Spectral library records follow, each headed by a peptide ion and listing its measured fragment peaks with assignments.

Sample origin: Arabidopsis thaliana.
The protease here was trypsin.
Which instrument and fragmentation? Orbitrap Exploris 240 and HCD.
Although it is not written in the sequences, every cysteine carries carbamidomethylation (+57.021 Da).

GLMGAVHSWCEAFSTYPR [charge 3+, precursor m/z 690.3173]
picco 110.072: 275 [imm(H)];
picco 120.081: 999 [imm(F)];
picco 129.103: 207;
picco 130.065: 132;
picco 130.087: 68;
picco 136.076: 459 [imm(Y)];
picco 141.103: 151;
picco 142.100: 85;
picco 143.119: 519 [a2];
picco 147.114: 137;
picco 159.092: 211 [imm(W)];
picco 166.087: 210;
picco 169.098: 104;
picco 171.113: 140 [b2];
picco 175.120: 172 [y1];
picco 187.145: 72;
picco 199.181: 105;
picco 200.141: 112;
picco 207.114: 234 [int. FS-CO];
picco 213.088: 127;
picco 226.581: 191;
picco 228.136: 74 [int. GAV];
picco 231.098: 127;
picco 233.166: 146;
picco 235.110: 101 [int. FS];
picco 249.125: 75;
picco 260.198: 68;
picco 267.152: 518;
picco 272.175: 70 [y2];
picco 277.119: 78;
picco 295.146: 396;
picco 360.158: 79;
picco 378.169: 123;
picco 424.187: 135;
picco 515.253: 135;
picco 525.237: 81;
picco 536.282: 90 [y4];
picco 611.987: 75;
picco 612.313: 106;
picco 623.320: 260 [y5];
picco 652.845: 77;
picco 654.341: 91;
picco 698.454: 90;
picco 718.359: 87;
picco 720.400: 110;
picco 752.372: 69 [y6-H2O];
picco 769.927: 89;
picco 770.392: 288 [y6];
picco 771.377: 108;
picco 774.412: 67;
picco 775.412: 124;
picco 818.425: 67;
picco 841.430: 102 [y7];
picco 862.466: 105;
picco 868.452: 136;
picco 868.938: 115;
picco 869.446: 147;
picco 884.423: 88 [y15 2+];
picco 949.930: 78 [y16 2+];
picco 950.425: 120 [y16 2+ isotope];
picco 970.470: 71 [y8];
picco 1121.564: 78;
picco 1130.491: 90 [y9];
picco 1403.622: 117 [y11]
Conf.: 99%

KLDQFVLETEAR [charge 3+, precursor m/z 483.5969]
picco 110.071: 217;
picco 115.087: 120;
picco 116.084: 97;
picco 120.081: 961 [imm(F)];
picco 121.078: 125;
picco 129.103: 196;
picco 130.065: 59;
picco 130.087: 110;
picco 136.076: 307;
picco 137.072: 127;
picco 143.118: 511;
picco 145.098: 77;
picco 147.113: 174;
picco 157.109: 91 [y1-H2O];
picco 158.093: 106 [y1-NH3];
picco 159.092: 60;
picco 171.113: 135;
picco 175.119: 470 [y1];
picco 183.113: 81;
picco 185.129: 62;
picco 185.166: 75;
picco 186.090: 63;
picco 186.125: 68;
picco 191.119: 112;
picco 192.116: 64;
picco 201.124: 163;
picco 204.101: 89;
picco 226.584: 84;
picco 230.116: 68 [y4-NH3 2+];
picco 231.115: 171;
picco 232.096: 59;
picco 246.157: 143 [y2];
picco 285.201: 68;
picco 289.163: 129;
picco 309.156: 57;
picco 311.162: 788;
picco 326.183: 315;
picco 327.167: 773;
picco 338.183: 90;
picco 366.143: 66;
picco 369.184: 141;
picco 386.216: 243;
picco 423.237: 512;
picco 437.265: 71;
picco 449.217: 148;
picco 465.258: 938;
picco 466.243: 999;
picco 472.243: 58;
picco 476.248: 164 [y4];
picco 524.259: 107;
picco 595.662: 77;
picco 596.328: 113;
picco 605.287: 184 [y5];
picco 615.318: 81 [b5-NH3];
picco 620.340: 60;
picco 621.006: 75;
picco 621.317: 398;
picco 632.340: 137 [b5];
picco 693.344: 67;
picco 718.375: 263 [y6];
picco 731.411: 119 [b6];
picco 751.394: 58;
picco 752.387: 63;
picco 806.432: 58
Conf.: 99%

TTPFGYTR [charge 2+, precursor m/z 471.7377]
picco 110.071: 187;
picco 112.076: 82;
picco 119.050: 54;
picco 120.081: 330 [imm(F)];
picco 121.078: 42;
picco 127.087: 58;
picco 129.066: 53;
picco 129.103: 488;
picco 130.066: 62;
picco 130.087: 662;
picco 130.100: 66;
picco 133.044: 50;
picco 136.076: 727 [imm(Y)];
picco 137.074: 60;
picco 143.119: 49;
picco 147.045: 46;
picco 147.113: 177;
picco 155.082: 50;
picco 157.098: 240;
picco 157.134: 286;
picco 159.077: 80;
picco 159.092: 92;
picco 170.061: 65;
picco 171.113: 60;
picco 175.105: 472;
picco 175.123: 102;
picco 183.113: 44;
picco 183.150: 42;
picco 185.129: 115;
picco 187.144: 383;
picco 188.142: 740;
picco 189.139: 266;
picco 201.123: 73;
picco 203.103: 269 [b2];
picco 207.113: 110;
picco 215.140: 85;
picco 216.137: 202;
picco 217.135: 469;
picco 226.599: 104;
picco 232.142: 42;
picco 244.167: 48;
picco 245.129: 141;
picco 276.168: 50 [y2];
picco 350.704: 59;
picco 370.691: 565 [y6 2+];
picco 437.218: 47;
picco 440.721: 90;
picco 474.303: 63;
picco 479.256: 52;
picco 480.257: 67;
picco 496.252: 549 [y4];
picco 512.257: 70;
picco 603.347: 40;
picco 607.813: 41;
picco 611.326: 54;
picco 627.336: 82;
picco 628.326: 107;
picco 643.322: 734 [y5];
picco 676.342: 51;
picco 700.402: 79;
picco 723.354: 65 [y6-NH3];
picco 726.400: 143;
picco 727.396: 260;
picco 740.374: 999 [y6]
Conf.: 95%